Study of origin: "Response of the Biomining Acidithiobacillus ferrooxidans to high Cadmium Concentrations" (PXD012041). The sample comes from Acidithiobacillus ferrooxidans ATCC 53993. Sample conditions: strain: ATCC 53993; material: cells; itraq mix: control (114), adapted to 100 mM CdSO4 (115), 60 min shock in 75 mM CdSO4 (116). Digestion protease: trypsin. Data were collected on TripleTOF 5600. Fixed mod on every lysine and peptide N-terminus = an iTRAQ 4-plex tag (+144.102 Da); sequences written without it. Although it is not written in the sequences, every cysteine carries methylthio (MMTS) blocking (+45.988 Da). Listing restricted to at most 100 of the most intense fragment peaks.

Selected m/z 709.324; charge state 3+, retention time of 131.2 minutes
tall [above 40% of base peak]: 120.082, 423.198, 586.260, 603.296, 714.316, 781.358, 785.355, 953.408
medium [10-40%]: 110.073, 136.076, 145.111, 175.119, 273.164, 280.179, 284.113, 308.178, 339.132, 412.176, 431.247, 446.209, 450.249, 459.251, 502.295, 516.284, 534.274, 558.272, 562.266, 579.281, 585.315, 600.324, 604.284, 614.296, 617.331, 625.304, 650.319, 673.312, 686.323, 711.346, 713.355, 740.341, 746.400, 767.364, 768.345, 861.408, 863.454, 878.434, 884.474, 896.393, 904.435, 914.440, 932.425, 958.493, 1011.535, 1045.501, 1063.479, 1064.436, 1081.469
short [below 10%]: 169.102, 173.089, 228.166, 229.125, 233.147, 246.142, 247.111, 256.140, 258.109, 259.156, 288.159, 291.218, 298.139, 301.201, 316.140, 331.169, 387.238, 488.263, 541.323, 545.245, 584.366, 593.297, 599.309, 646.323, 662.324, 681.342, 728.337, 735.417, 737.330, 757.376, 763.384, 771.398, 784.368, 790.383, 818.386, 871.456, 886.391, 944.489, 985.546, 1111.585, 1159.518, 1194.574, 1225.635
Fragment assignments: 175.119 [y1+]; 450.249 [y4+]; 579.281 [y5+]; 650.319 [y6+]; 781.358 [y7+]; 896.393 [y8+]; 953.408 [y9+]; 1081.469 [y10+]; 1194.574 [y11+]; 308.178 [b1+]; 423.198 [b2+]; 586.260 [b3+]; 714.316 [b4+]; 785.355 [b5+]; 932.425 [b6+]; 1045.501 [b7+]; 562.266 [y5-NH3+]; 1063.479 [y10-H2O+]; 1064.436 [y10-NH3+]; 662.324 [y12-H2O++]; 768.345 [b5-NH3+]; 280.179 [a1+]; 558.272 [a3+]; 686.323 [a4+]; 904.435 [a6+]; 258.109 [int(AEG)]; 120.082 [immonium F]; 136.076 [immonium Y]
Proposed sequence: YDYQAFLQGDMAEGFAR - very strong, 99%
Cleavages seen: 14 of 16 | Taxon: Acidithiobacillus ferrooxidans